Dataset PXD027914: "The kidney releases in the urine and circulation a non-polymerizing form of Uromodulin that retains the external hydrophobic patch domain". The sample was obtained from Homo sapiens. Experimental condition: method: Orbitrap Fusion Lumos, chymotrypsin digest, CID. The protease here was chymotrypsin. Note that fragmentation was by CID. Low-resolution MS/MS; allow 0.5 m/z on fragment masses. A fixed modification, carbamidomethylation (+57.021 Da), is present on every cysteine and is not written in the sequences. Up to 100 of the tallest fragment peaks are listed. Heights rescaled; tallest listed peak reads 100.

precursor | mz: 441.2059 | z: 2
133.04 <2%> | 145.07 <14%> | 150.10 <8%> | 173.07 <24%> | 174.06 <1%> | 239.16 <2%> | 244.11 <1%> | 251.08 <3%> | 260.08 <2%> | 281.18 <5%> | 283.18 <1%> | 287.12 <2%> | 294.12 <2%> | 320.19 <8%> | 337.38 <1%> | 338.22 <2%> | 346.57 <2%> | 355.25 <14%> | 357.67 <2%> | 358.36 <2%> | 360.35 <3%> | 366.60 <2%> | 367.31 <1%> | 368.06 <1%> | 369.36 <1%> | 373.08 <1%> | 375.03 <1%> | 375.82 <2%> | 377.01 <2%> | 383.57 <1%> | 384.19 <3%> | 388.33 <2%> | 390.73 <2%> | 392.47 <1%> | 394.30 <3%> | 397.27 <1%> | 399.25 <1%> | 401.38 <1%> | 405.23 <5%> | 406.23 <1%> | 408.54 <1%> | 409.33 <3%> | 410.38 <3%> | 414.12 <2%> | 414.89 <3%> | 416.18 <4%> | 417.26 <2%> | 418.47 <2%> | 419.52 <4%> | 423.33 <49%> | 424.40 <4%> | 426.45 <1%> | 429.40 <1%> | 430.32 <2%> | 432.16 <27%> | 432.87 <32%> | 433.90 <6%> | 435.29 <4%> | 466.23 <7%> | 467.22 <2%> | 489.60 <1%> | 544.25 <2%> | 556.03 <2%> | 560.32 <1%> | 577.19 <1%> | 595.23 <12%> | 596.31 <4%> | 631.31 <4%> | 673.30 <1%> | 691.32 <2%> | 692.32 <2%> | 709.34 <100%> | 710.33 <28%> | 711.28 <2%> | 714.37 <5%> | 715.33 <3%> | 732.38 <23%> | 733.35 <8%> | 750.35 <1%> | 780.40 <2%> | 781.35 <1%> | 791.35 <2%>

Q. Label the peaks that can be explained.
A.
150.10  y1
251.08  y2
466.23  y4
595.23  y5
709.34  y6
355.25  y6 2+
780.40  y7
390.73  y7 2+
173.07  b2
416.18  b4
631.31  b6
732.38  b7
320.19  y3-H2O
692.32  y6-NH3
714.37  b7-H2O
145.07  a2
432.16  precursor-H2O 2+
417.26  b4 isotope
467.22  y4 isotope
596.31  y5 isotope
710.33  y6 isotope
733.35  b7 isotope
781.35  y7 isotope

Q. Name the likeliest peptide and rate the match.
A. TANEKSTM [very strong, 99%]

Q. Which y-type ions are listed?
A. y1, y2, y4, y5, y6 and y7.

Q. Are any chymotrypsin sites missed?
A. No site was missed.

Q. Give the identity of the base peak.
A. Ion: y6. m/z: 709.34. Corresponds to the last 6 residues (NEKSTM), charge 1+.

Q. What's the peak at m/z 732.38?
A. Peak m/z 732.38 -> b7: the first 7 residues (TANEKST), charge 1+.